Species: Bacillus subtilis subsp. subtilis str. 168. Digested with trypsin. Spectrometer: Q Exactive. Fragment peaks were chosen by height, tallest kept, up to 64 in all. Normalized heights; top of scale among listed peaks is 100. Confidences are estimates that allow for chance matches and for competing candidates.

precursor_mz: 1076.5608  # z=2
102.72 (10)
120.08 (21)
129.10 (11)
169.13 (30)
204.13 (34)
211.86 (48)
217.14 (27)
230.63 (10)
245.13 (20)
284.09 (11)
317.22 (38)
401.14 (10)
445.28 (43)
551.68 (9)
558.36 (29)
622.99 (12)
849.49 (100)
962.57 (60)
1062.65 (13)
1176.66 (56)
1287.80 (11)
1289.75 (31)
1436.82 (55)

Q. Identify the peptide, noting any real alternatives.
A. LMNGNDAFLDVIGSFIQLGK
Match confidence: 99%
Could also be: n/a

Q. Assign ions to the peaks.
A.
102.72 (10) [?]
120.08 (21) [F immonium]
129.10 (11) [y1-H2O]
169.13 (30) [?]
204.13 (34) [y2]
211.86 (48) [?]
217.14 (27) [a2]
230.63 (10) [?]
245.13 (20) [b2]
284.09 (11) [?]
317.22 (38) [y3]
401.14 (10) [internal NGND]
445.28 (43) [y4]
551.68 (9) [?]
558.36 (29) [y5]
622.99 (12) [?]
849.49 (100) [y8]
962.57 (60) [y9]
1062.65 (13) [?]
1176.66 (56) [y11]
1287.80 (11) [?]
1289.75 (31) [y12]
1436.82 (55) [y13]

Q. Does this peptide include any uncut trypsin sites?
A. No, none.